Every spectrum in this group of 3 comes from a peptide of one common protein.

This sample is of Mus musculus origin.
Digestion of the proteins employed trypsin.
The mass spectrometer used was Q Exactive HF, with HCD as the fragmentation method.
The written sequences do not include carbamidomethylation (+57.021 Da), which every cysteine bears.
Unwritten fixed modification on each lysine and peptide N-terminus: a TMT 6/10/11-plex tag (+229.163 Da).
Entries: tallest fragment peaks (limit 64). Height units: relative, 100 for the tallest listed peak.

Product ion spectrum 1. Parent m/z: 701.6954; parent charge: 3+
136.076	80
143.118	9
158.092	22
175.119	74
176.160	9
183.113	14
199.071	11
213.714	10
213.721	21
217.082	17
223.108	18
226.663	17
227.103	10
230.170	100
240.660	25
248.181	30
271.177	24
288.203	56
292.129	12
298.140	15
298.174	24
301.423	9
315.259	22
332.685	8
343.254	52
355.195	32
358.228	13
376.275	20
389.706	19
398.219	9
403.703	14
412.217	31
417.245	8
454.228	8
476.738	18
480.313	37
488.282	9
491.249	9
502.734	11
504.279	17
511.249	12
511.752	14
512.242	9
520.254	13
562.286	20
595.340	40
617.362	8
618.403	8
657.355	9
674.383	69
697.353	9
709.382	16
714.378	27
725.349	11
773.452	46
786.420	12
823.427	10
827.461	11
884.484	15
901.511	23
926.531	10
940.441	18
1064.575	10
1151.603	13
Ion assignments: 175.119 = y1 +R, 288.203 = y2 +L, 417.245 = y3 +E, 504.279 = y4 +S, 617.362 = y5 +L, 674.383 = y6 +G, 773.452 = y7 +V, 901.511 = y8 +Q, 1064.575 = y9 +Y, 1151.603 = y10 +S, 343.254 = b1 +I, 480.313 = b2 +H, 240.660 = b2++, 595.340 = b3 +D, 298.174 = b3++, 709.382 = b4 +N, 355.195 = b4++, 823.427 = b5 +N, 412.217 = b5++, 476.738 = b6++ +E, 520.254 = b7++ +S, 158.092 = y1-NH3, 271.177 = y2-NH3, 657.355 = y6-NH3, 884.484 = y8-NH3, 403.703 = b5-NH3++, 511.249 = b7-H2O++, 315.259 = a1, 199.071 = internal ES-H2O, 217.082 = internal ES, 292.129 = internal YQ, 136.076 = Y immonium, 230.170 = whole tag, 511.752 = b7-H2O++ M+1
Proposed peptide: IHDNNESYQVGLSELR (confidence 0.99)

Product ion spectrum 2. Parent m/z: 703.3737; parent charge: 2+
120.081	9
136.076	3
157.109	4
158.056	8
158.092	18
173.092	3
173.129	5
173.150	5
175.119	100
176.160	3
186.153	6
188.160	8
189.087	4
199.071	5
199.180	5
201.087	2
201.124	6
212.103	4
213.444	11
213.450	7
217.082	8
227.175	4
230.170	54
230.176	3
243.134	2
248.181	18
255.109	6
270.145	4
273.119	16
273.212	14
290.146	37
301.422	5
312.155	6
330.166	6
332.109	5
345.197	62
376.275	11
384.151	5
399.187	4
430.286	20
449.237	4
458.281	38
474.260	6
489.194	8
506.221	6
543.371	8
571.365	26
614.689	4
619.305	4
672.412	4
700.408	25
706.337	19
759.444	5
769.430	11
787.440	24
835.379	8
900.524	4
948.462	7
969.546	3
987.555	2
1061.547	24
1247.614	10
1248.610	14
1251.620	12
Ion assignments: 175.119 = y1 +R, 290.146 = y2 +D, 506.221 = y4 +SE, 619.305 = y5 +L, 706.337 = y6 +S, 835.379 = y7 +E, 948.462 = y8 +I, 1061.547 = y9 +L, 345.197 = b1 +D, 458.281 = b2 +L, 571.365 = b3 +I, 700.408 = b4 +E, 787.440 = b5 +S, 900.524 = b6 +L, 987.555 = b7 +S, 157.109 = y1-H2O, 158.092 = y1-NH3, 273.119 = y2-NH3, 489.194 = y4-NH3, 769.430 = b5-H2O, 969.546 = b7-H2O, 430.286 = a2, 543.371 = a3, 672.412 = a4, 759.444 = a5, 173.129 = internal SL-CO, 189.087 = internal ES-CO, 199.071 = internal ES-H2O, 199.180 = internal LI-CO, 201.124 = internal SL, 217.082 = internal ES, 227.175 = internal LI, 243.134 = internal IE, 312.155 = internal IES-H2O, 330.166 = internal IES, 332.109 = internal SED, 230.170 = whole tag
Proposed peptide: DLIESLSEDR (confidence 0.99)

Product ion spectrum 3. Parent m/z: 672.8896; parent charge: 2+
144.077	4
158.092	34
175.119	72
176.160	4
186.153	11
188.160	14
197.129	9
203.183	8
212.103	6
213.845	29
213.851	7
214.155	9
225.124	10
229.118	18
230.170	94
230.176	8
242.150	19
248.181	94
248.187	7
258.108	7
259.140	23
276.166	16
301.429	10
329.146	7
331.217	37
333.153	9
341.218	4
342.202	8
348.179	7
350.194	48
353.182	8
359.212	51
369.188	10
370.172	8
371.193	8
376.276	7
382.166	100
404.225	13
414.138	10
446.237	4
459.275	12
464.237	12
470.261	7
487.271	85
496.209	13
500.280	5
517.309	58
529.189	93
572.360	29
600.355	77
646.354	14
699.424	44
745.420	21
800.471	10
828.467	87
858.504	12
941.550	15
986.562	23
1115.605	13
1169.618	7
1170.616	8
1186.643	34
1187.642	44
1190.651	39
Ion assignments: 175.119 = y1 +R, 276.166 = y2 +T, 404.225 = y3 +Q, 517.309 = y4 +L, 646.354 = y5 +E, 745.420 = y6 +V, 858.504 = y7 +I, 986.562 = y8 +Q, 359.212 = b1 +E, 487.271 = b2 +Q, 600.355 = b3 +I, 699.424 = b4 +V, 828.467 = b5 +E, 941.550 = b6 +L, 158.092 = y1-NH3, 259.140 = y2-NH3, 500.280 = y4-NH3, 331.217 = a1, 459.275 = a2, 572.360 = a3, 800.471 = a5, 214.155 = internal QI-CO, 229.118 = internal VE, 242.150 = internal QI, 341.218 = internal QIV, 342.202 = internal IVE, 353.182 = internal ELQ-H2O, 371.193 = internal ELQ, 470.261 = internal QIVE, 230.170 = whole tag
Proposed peptide: EQIVELQTR (confidence 0.99)

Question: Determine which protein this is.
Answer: RB1-inducible coiled-coil protein 1 (Rb1cc1, Q9ESK9).